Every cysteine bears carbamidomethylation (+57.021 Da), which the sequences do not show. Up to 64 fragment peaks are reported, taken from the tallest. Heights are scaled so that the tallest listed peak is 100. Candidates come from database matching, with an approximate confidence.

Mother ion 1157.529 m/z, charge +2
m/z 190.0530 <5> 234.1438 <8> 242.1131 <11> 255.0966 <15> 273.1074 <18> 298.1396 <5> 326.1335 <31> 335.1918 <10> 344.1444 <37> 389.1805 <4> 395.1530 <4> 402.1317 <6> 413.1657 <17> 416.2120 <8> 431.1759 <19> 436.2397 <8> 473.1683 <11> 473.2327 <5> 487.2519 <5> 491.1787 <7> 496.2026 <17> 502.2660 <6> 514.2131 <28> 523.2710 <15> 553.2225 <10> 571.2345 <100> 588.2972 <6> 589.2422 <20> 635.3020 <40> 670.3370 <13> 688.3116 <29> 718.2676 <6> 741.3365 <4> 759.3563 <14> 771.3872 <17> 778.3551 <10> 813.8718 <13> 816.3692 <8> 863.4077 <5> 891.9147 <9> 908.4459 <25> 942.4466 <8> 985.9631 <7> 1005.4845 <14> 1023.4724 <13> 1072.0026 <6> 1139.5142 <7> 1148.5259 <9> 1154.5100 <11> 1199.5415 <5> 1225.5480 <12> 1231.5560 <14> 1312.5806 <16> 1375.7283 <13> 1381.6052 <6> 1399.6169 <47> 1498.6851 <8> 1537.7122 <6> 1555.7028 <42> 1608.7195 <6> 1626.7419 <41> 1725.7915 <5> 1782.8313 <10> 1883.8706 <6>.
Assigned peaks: {"234.1438": "y2 +SK", "335.1918": "y3 +T", "436.2397": "y4 +T", "523.2710": "y5 +S", "670.3370": "y6 +F", "771.3872": "y7 +T", "908.4459": "y8 +H", "1023.4724": "y9 +D", "1154.5100": "y10 +M", "1225.5480": "y11 +A", "1312.5806": "y12 +S", "1399.6169": "y13 +S", "1498.6851": "y14 +V", "1555.7028": "y15 +G", "778.3551": "y15++", "1626.7419": "y16 +A", "813.8718": "y16++", "1725.7915": "y17 +V", "863.4077": "y17++", "1782.8313": "y18 +G", "891.9147": "y18++", "1883.8706": "y19 +T", "942.4466": "y19++", "985.9631": "y20++ +S", "1072.0026": "y22++ +TA", "273.1074": "b2 +[Acetyl]-ET", "344.1444": "b3 +A", "431.1759": "b4 +S", "589.2422": "b6 +TG", "688.3116": "b7 +V", "759.3563": "b8 +A", "816.3692": "b9 +G", "1381.6052": "y13-H2O", "1608.7195": "y16-H2O", "255.0966": "b2-H2O", "326.1335": "b3-H2O", "413.1657": "b4-H2O", "514.2131": "b5-H2O", "571.2345": "b6-H2O", "741.3365": "b8-H2O", "1148.5259": "precursor-H2O++"}
Candidates:
1. [Acetyl]-ETASTGVAGVSSAMDHTFSTTSK	0.99
Mods: acetylation on the N-terminus
Theoretical neutral mass: 2313.0431 Da
Matched intensity: 77%
Taxon: Homo sapiens
Measured neutral mass: 2313.043 Da
Stretches of unproven order: S22-K23

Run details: The sample analysed here came from Homo sapiens. Precursors were fragmented using HCD.